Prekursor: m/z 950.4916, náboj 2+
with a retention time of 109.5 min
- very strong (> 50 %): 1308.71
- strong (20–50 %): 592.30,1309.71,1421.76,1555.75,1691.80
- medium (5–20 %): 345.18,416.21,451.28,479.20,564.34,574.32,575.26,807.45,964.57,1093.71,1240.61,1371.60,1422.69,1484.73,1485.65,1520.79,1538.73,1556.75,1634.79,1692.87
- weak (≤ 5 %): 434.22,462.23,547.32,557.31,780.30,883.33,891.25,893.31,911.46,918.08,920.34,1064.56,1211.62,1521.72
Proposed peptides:
- HAGNVLPFQEFMIAPTK 0.99
Modified residues: none | Molecular formula: C88H134N22O23S | Calculated monoisotopic mass: 1898.9713 Da | Error: -1.4 ppm | Intensity explained: 93% | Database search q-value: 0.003 | Measured neutral mass: 1898.969 Da | Order not shown by the fragments: H1-A2, P15-K17
Peak labels: y3 = 345.18; y4 = 416.21; a5 = 451.28; b5-NH3 = 462.23; b5 = 479.20; b10++ = 547.32; a6 = 564.34; b6-H2O = 574.32; b6-NH3 = 575.26; b6 = 592.30; y7 = 807.45; b9 = 964.57; y9 = 1064.56; b10 = 1093.71; y10 = 1211.62; b11 = 1240.61; y11 = 1308.71; y11 13C = 1309.71; b12 = 1371.60; y12 = 1421.76; y12 13C = 1422.69; b13 = 1484.73; b13 13C = 1485.65; y13 = 1520.79; y13 13C = 1521.72; b14-NH3 = 1538.73; b14 = 1555.75; b14 13C = 1556.75; y14 = 1634.79; y15 = 1691.80; y15 13C = 1692.87

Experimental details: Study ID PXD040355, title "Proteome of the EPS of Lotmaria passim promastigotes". The study characterises the protein composition of extracellular polymeric substances (EPS) with extracellular vesicles secreted by promastigotes of the honeybee trypanosomatid parasite Lotmaria passim. EPS from late-log cultures was collected by ultracentrifugation and profiled by LC-MS/MS, and the protein list was compared with published vesicle proteomes of other trypanosomatids. Recorded for this sample: organism: Lotmaria passim; material: extracellular polymeric substances with extracellular vesicles from promastigotes; time: late-log phase; extract: 100,000 x g ultracentrifugation pellet, in-gel trypsin digest. For digestion, trypsin was used. Fragment spectra were generated by CID and measured on LTQ Orbitrap Velos. The fragment scans are low resolution (about ±0.5 m/z).